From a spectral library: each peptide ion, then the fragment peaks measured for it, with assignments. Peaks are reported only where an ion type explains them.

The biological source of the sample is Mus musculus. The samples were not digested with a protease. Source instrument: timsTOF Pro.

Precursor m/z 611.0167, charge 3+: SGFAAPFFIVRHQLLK
463.2330	2	int. APFF
638.3870	3	y5
794.5110	3	y6
872.4980	8	y15++
893.5600	8	y7
1300.7860	20	y10
1397.8340	100	y11
1468.8750	35	y12
1539.9150	64	y13
Confidence: 99%